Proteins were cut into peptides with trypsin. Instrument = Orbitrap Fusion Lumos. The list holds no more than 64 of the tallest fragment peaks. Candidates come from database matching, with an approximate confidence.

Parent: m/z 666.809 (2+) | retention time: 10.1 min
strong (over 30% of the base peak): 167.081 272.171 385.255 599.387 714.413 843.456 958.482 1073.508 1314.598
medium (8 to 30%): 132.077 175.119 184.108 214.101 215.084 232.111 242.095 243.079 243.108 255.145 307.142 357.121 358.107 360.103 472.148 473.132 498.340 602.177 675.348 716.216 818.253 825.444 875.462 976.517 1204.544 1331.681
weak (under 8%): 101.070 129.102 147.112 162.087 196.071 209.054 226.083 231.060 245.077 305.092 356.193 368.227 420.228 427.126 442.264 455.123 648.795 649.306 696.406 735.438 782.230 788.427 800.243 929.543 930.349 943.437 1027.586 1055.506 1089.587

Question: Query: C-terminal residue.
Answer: Arginine, symbol R.

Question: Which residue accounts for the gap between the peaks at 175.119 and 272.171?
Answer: Subtraction gives 97.052, which matches the residue mass of proline (P) (97.053).

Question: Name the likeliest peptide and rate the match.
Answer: QMDDEDTLLPR
Match confidence: 0.99
Other contenders: none found

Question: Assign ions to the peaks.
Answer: 101.070 a(1); 175.119 y(1); 231.060 internal-DD; 232.111 a(2); 242.095 b(2)-H2O; 243.079 b(2)-NH3; 245.077 internal-DE; 255.145 y(2)-NH3; 272.171 y(2); 357.121 b(3)-H2O; 358.107 b(3)-NH3; 360.103 internal-DDE; 368.227 y(3)-NH3; 385.255 y(3); 472.148 b(4)-H2O; 473.132 b(4)-NH3; 498.340 y(4); 599.387 y(5); 602.177 b(5)-NH3; 696.406 y(6)-H2O; 714.413 y(6); 716.216 b(6)-H2O; 818.253 b(7)-NH3; 825.444 y(7)-H2O; 843.456 y(7); 930.349 b(8)-H2O; 958.482 y(8); 1055.506 y(9)-H2O; 1073.508 y(9); 1204.544 y(10)

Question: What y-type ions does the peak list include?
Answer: y1, y2, y3, y4, y5, y6, y7, y8, y9 and y10.

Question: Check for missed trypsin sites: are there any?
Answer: No missed sites.

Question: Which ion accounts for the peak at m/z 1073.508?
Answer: The ion y(9) gives the peak at m/z 1073.508; it corresponds to the last 9 residues (DDEDTLLPR), charge 1+.